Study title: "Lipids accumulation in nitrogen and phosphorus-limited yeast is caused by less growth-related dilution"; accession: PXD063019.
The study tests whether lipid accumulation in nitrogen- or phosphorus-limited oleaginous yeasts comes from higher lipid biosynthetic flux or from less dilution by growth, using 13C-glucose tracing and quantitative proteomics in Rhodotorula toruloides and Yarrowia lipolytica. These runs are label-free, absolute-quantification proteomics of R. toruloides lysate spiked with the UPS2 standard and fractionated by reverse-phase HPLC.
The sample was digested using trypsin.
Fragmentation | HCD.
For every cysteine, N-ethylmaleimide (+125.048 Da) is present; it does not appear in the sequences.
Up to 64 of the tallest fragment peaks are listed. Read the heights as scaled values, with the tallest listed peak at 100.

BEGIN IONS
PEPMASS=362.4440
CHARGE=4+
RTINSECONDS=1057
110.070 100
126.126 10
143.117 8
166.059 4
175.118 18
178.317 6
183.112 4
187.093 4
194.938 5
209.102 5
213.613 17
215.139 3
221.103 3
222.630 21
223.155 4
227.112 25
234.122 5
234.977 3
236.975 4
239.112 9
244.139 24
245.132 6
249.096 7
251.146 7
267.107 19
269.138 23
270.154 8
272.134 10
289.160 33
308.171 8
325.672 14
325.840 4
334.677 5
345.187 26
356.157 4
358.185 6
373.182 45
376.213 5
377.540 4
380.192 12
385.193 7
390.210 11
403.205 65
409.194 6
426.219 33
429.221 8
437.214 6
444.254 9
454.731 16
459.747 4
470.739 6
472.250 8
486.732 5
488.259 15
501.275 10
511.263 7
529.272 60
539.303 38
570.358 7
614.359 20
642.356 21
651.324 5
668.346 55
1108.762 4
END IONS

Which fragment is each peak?
110.070: H immonium
403.205: y6²⁺
529.272: b5
668.346: y5
373.182: b3
539.303: y4
289.160: y2
426.219: y3
345.187: a3
227.112: b2-NH3
244.139: b2
269.138: y6³⁺
642.356: b6
614.359: a6
267.107: HE internal
175.118: y1
213.613: y3²⁺
454.731: b8²⁺
488.259: y8²⁺
325.672: y5-H2O²⁺
380.192: LHE internal
390.210: b7²⁺
501.275: a5
272.134: y2-NH3
239.112: HE-CO internal
444.254: a4
308.171: GLH internal
270.154: y4²⁺
472.250: b4
249.096: HE-H2O internal
511.263: b5-H2O
358.185: parent-NH3⁴⁺
409.194: y3-NH3
437.214: GLHE internal
651.324: y5-NH3
334.677: y5²⁺
325.840: y8³⁺
187.093: b3²⁺
356.157: b3-NH3
459.747: y7²⁺

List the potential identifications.
SREVGLHEIHNR
Reliability: secure, 99%